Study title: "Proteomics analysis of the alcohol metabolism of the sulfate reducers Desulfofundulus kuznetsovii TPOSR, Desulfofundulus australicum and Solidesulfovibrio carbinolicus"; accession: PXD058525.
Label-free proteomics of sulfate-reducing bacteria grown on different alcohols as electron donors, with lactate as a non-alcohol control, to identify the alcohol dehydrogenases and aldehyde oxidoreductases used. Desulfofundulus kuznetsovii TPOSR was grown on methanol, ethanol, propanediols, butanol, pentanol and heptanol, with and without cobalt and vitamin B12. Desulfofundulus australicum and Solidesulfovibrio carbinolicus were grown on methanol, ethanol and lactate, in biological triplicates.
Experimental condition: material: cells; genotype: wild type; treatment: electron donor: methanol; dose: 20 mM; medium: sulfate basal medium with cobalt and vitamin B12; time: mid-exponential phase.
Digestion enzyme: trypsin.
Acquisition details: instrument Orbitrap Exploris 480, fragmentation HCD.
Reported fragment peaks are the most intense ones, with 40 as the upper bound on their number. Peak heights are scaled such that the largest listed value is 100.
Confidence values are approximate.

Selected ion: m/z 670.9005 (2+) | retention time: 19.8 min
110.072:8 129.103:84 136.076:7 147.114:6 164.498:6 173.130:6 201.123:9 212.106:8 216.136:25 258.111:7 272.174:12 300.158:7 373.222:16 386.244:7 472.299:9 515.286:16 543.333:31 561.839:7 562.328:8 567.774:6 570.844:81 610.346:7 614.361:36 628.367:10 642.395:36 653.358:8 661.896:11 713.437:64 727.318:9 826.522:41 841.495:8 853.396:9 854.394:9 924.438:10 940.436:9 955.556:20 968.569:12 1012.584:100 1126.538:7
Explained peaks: 272.17: y2, 373.22: y3, 472.30: y4, 543.33: y5, 642.40: y6, 713.44: y7, 826.52: y8, 955.56: y9, 1012.58: y10, 570.84: y11^2+, 614.36: y12^2+, 201.12: b2, 386.24: b4, 515.29: b5, 628.37: b6, 968.57: b10, 561.84: y11-H2O^2+, 562.33: y11-NH3^2+, 173.13: a2, 661.90: precursor-H2O^2+, 216.14: internal SK, 300.16: internal GEL
Sequence: LSKGELAVAVTPR (prob. 99%)
PTMs: none
Formula: C59H105N17O18
Monoisotopic mass: 1339.7823 Da
Share of listed intensity explained: 73%
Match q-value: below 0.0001
Source protein: Methyl-accepting chemotaxis protein (C3Y92_00935, A0A4P6HT95)
Residues: 201-213
Measured neutral mass: 1339.786 Da
Residues whose order the peaks leave open: P12-R13